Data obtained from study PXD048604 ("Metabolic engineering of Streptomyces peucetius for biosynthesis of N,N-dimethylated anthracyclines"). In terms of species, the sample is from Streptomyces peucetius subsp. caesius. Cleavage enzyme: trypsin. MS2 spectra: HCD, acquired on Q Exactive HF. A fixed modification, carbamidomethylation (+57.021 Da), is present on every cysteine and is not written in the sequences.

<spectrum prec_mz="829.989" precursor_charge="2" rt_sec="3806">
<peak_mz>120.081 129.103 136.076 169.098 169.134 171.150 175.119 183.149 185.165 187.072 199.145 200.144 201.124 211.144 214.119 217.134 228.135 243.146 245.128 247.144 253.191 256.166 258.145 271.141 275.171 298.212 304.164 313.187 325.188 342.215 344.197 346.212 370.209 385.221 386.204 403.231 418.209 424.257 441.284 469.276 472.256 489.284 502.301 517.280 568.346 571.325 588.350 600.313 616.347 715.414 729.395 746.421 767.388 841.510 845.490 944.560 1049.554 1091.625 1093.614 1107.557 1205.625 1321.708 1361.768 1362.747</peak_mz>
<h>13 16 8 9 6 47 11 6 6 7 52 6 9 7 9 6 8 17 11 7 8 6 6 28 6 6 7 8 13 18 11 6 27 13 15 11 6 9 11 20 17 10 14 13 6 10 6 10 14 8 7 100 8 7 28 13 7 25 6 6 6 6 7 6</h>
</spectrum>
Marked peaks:
y(2): 275.171
y(3): 403.231
y(4): 502.301
y(6): 746.421
y(7): 845.490
y(8): 944.560
y(9): 1091.625
y(13): 1361.768
b(2): 199.145
b(3): 298.212
b(6): 469.276
b(7): 568.346
b(8): 715.414
y(1)-H2O: 129.103
y(2)-NH3: 258.145
y(3)-H2O: 385.221
y(3)-NH3: 386.204
y(6)-NH3: 729.395
a(2): 171.150
a(6): 441.284
int VGG: 214.119
int PF-CO: 217.134
int VQ: 228.135
int PF: 245.128
int VF: 247.144
int VVG: 256.166
int VGGG: 271.141
int GVF: 304.164
int VVGG: 313.187
int VPF: 344.197
int VFV: 346.212
int PFVQ: 472.256
int PFVQQ: 600.313
immonium F: 120.081
Possible sequences:
* VVVGGGVFVVPFVQQK (near certain)
Chemical formula: C80H127N19O19; Theoretical neutral mass: 1657.9556 Da; Observed mass: 1657.963 Da